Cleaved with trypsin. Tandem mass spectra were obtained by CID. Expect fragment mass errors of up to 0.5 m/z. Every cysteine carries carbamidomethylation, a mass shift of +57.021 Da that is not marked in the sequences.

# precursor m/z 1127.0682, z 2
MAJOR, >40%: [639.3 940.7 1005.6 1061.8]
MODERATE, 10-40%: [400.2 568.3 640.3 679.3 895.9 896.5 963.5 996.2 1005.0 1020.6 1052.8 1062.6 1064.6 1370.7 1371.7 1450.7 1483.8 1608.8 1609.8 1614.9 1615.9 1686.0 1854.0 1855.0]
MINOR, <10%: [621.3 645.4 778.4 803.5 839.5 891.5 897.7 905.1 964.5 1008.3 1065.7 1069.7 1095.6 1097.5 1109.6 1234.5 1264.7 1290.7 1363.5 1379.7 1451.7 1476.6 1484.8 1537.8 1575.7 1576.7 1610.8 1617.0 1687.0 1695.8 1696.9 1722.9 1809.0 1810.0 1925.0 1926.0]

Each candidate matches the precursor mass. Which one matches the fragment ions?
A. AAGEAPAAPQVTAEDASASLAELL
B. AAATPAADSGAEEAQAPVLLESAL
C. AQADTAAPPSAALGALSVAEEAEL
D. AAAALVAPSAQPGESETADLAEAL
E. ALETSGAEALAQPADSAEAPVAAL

A (AAGEAPAAPQVTAEDASASLAELL). b and y ion matches: 19 for A, 2 for B, 2 for C, 5 for D and 0 for E.

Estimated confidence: 99%
Ions assigned:
- b8+, 639.3
- y16+, 1614.9
- y16+ iso1, 1615.9
- b18+, 1608.8
- y19+, 1854.0
- y19+ iso1, 1855.0
- b11+, 963.5
- b7+, 568.3
- b8+ iso1, 640.3
- b16+, 1450.7
- y17+, 1686.0
- b12+, 1064.6
- b5+, 400.2
- b14+, 1264.7
- y6+, 645.4
- y13+, 1290.7
- y17+ iso1, 1687.0
- b17+, 1537.8
- b12+ iso1, 1065.7
- y20+ iso1, 1926.0
- b20+ iso1, 1810.0
- b16+ iso1, 1451.7
- b20+, 1809.0
- y20+, 1925.0
- b11+ iso1, 964.5
- b19+ iso1, 1696.9
- b8-H2O+, 621.3
- b15+, 1379.7
- b19+, 1695.8
- y8+, 803.5